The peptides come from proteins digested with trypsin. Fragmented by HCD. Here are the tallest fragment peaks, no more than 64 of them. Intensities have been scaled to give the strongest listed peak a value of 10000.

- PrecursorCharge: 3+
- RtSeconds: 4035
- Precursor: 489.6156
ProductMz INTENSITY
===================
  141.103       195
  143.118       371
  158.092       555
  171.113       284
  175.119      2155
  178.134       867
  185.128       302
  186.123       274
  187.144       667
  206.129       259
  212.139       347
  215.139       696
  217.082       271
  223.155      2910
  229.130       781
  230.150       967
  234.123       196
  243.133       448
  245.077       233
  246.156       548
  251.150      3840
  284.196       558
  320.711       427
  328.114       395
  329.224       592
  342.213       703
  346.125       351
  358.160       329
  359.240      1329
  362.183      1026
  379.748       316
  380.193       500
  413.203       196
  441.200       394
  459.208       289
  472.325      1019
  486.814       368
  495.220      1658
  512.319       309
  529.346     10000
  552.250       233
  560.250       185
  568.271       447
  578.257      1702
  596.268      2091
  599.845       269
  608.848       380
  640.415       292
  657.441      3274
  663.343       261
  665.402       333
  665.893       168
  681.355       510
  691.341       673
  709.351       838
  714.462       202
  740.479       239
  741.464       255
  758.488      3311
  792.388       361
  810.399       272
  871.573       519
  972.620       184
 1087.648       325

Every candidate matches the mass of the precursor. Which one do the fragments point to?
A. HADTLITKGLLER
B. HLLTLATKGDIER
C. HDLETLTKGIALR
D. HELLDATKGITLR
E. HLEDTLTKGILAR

Option E: HLEDTLTKGILAR. For the b and y ions, the match counts are 2 for A, 4 for B, 16 for C, 4 for D and 20 for E.

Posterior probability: 0.99
Fragment assignments: 175.119 [y1], 246.156 [y2], 359.240 [y3], 472.325 [y4], 529.346 [y5], 657.441 [y6], 329.224 [y6++], 758.488 [y7], 379.748 [y7++], 871.573 [y8], 972.620 [y9], 486.814 [y9++], 1087.648 [y10], 608.848 [y11++], 251.150 [b2], 380.193 [b3], 495.220 [b4], 596.268 [b5], 709.351 [b6], 810.399 [b7], 158.092 [y1-NH3], 229.130 [y2-NH3], 342.213 [y3-NH3], 512.319 [y5-NH3], 640.415 [y6-NH3], 320.711 [y6-NH3++], 740.479 [y7-H2O], 741.464 [y7-NH3], 599.845 [y11-H2O++], 362.183 [b3-H2O], 578.257 [b5-H2O], 691.341 [b6-H2O], 792.388 [b7-H2O], 223.155 [a2], 568.271 [a5], 681.355 [a6], 143.118 [int GI-CO], 171.113 [int GI], 185.128 [int LA], 186.123 [int KG], 187.144 [int TL-CO], 212.139 [int TK-H2O], 215.139 [int TL], 217.082 [int DT], 230.150 [int TK], 243.133 [int LE], 245.077 [int ED], 284.196 [int GIL], 328.114 [int EDT-H2O], 346.125 [int EDT], 358.160 [int LED], 459.208 [int LEDT]